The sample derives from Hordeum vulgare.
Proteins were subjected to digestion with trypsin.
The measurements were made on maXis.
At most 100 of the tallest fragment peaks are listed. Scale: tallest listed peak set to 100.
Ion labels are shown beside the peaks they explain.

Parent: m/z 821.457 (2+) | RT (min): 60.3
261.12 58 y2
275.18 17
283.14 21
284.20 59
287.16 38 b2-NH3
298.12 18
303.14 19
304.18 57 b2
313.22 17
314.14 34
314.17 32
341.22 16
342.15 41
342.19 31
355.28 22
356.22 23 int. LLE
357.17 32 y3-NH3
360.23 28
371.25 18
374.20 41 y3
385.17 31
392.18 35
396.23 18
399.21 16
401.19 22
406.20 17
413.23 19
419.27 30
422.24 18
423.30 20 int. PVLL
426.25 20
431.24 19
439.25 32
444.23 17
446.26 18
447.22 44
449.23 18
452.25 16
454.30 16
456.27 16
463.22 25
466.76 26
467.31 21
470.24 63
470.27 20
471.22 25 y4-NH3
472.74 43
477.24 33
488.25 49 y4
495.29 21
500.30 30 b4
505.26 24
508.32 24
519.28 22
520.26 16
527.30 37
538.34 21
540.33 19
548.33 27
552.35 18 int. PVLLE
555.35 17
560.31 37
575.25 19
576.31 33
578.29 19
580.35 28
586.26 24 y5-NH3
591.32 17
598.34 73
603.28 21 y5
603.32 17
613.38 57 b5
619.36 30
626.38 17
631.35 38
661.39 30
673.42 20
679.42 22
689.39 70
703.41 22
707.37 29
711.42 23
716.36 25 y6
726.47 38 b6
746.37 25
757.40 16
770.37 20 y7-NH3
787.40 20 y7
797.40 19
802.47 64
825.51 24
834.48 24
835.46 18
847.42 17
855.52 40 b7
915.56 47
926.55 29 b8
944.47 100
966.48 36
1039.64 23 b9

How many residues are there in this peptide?
Residue count: 14.

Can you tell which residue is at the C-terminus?
Glutamine, Q.

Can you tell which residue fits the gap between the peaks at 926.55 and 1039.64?
The gap equals 113.09 and corresponds to leucine or isoleucine (L/I), which has a residue mass of 113.08.

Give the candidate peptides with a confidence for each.
FRPVLLEALDNLNQ (very strong)

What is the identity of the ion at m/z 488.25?
Ion y4 is the peak at m/z 488.25: the last 4 residues (NLNQ), charge 1+.

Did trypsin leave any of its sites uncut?
Count: 0.

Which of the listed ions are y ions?
y2, y3, y4, y5, y6 and y7.